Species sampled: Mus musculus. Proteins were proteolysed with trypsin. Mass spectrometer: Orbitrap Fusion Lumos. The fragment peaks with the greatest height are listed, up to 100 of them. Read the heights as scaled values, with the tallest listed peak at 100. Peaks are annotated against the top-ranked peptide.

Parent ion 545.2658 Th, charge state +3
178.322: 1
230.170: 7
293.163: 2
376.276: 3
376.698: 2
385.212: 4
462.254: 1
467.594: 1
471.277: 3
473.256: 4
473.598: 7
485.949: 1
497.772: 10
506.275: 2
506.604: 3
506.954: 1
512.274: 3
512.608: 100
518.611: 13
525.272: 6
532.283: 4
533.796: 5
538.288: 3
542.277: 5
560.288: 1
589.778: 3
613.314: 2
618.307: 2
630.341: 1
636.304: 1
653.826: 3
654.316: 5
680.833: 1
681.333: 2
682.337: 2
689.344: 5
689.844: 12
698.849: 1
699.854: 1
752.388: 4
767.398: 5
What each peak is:
230.170,cleaved tag
376.276,y1
385.212,b6-H3PO4++
462.254,y5++
473.256,b3
497.772,y6++
506.275,b8-H3PO4++
512.608,prec-H3PO4+++
525.272,y2
532.283,y7-H3PO4++
542.277,b4-H3PO4
613.314,b5-H3PO4
618.307,y9-H3PO4++
636.304,y3-H2O
654.316,y3
767.398,y4
Suggested sequence: (tmt)-AGDS(ph)ARLEC(mmts)K(tmt)
Posterior probability: 0.99
Mods: a TMT 6/10/11-plex tag on the N-terminus, phosphorylation on S4, methylthio (MMTS) blocking on C9 and a TMT 6/10/11-plex tag on K10
Chemical formula: C58[13C]8H115N16[15N]2O23PS2
Mass error: -0.9 ppm
Bond coverage: 7 of 9
Source protein: Titin (Ttn, A2ASS6)
Measured neutral mass: 1632.776 Da
Residues the ladder does not order: A1-D3